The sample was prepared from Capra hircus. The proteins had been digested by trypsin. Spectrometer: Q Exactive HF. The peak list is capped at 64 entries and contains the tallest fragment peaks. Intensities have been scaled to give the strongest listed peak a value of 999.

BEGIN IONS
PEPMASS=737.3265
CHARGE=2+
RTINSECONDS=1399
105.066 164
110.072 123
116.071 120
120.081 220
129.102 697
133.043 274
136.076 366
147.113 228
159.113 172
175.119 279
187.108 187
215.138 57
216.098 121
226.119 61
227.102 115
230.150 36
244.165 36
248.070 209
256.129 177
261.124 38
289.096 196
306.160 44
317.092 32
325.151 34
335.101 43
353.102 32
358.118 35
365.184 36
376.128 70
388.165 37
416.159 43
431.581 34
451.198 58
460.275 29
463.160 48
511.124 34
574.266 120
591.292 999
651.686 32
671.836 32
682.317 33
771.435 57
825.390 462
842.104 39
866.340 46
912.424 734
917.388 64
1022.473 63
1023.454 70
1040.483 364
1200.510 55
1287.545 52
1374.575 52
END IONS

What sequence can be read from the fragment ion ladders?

Precursor m/z = 737.3265, charge = 2+, neutral mass = 1472.638 Da.

y ladder from the C-terminus, baseline water + proton = 19.018:
y1 175.119: +156.101 = R
y2 306.160: +131.041 = M
y? 591.292: +285.132 = a mass that would fit E + R, or V + W
y? 825.390: +234.098 = a mass that would fit A + Y, or F + S, or H + P
y? 912.424: +87.034 = S
y? 1040.483: +128.059 = Q
y? 1200.510: +160.027 = C(+57.02)
y? 1287.545: +87.035 = S
y? 1374.575: +87.030 = S
What is left from the last y ion to MH+: 99.07 = V

Reading, N- to C-terminus: VSSC[Carbamidomethyl]QS{234.098}{285.132}MR (unresolved stretches are given as masses).

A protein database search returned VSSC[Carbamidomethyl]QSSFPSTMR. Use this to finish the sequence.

234.098 Da is SF, whose residues add up to 234.100.
285.132 Da is PST, whose residues add up to 285.132.
The peptide's calculated mass is 1472.639 Da.

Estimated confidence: 99%
Fragment ions:
175.119,y1
306.160,y2
591.292,y5
825.390,y7
912.424,y8
1040.483,y9
1200.510,y10
1287.545,y11
1374.575,y12
187.108,b2
574.266,y5-NH3
1022.473,y9-H2O
1023.454,y9-NH3
256.129,b3-H2O
416.159,b4-H2O
866.340,b8-NH3
159.113,a2
216.098,internal-QS
248.070,internal-SC[Carbamidomethyl]
289.096,internal-C[Carbamidomethyl]Q
317.092,internal-SSC[Carbamidomethyl]-H2O
335.101,internal-SSC[Carbamidomethyl]
358.118,internal-SC[Carbamidomethyl]Q-H2O
376.128,internal-SC[Carbamidomethyl]Q
463.160,internal-SSC[Carbamidomethyl]Q
120.081,Imm-F
133.043,Imm-C(cam)